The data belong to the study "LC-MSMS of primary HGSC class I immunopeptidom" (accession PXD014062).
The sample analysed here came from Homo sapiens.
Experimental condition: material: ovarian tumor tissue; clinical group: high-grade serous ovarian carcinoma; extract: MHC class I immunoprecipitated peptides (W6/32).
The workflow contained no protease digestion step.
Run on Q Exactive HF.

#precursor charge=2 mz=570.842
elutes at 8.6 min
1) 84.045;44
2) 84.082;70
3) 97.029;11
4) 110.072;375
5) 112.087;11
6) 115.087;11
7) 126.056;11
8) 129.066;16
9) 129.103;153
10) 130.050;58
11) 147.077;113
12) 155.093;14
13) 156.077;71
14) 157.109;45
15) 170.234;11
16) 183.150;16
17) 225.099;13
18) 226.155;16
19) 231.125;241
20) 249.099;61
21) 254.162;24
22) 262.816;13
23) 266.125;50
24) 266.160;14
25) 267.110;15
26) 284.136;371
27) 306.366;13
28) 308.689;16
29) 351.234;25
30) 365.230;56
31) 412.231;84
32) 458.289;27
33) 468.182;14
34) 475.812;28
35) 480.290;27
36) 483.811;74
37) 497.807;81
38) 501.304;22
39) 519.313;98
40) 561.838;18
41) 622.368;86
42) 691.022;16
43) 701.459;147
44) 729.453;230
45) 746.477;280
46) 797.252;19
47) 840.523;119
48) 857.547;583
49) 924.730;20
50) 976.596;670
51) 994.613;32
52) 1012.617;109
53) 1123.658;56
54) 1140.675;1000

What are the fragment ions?
1140.675: precursor, 976.596: b(8)-H2O, 857.547: b(7), 110.072: H immonium, 284.136: y(2), 729.453: b(6), 701.459: a(6), 840.523: b(7)-NH3, 147.077: y(1), 519.313: b(4), 622.368: y(5), 412.231: y(3), 497.807: b(8)(2+), 84.082: K-NH3 immonium, 130.050: y(1)-NH3, 365.230: b(6)(2+), 266.125: y(2)-H2O, 84.045: Q-NH3 immonium, 994.613: b(8), 254.162: b(2), 501.304: b(4)-H2O, 561.838: precursor-H2O(2+), 226.155: internal PK, 308.689: b(5)(2+), 129.066: y(1)-H2O, 267.110: y(2)-NH3, 266.160: internal KH, 112.087: R-NH3 immonium

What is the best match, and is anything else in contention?
RPKHPIKHQ
Match probability: 99%

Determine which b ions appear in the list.
b2, b4, b5, b6, b7 and b8.

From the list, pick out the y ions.
y1, y2, y3 and y5.

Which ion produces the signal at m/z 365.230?
m/z 365.230 is labelled b(6)(2+), which refers to the first 6 residues (RPKHPI), charge 2+.

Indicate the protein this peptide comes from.
Alpha-S1-casein (CSN1S1, P02662, Bos taurus), residues 16 to 24.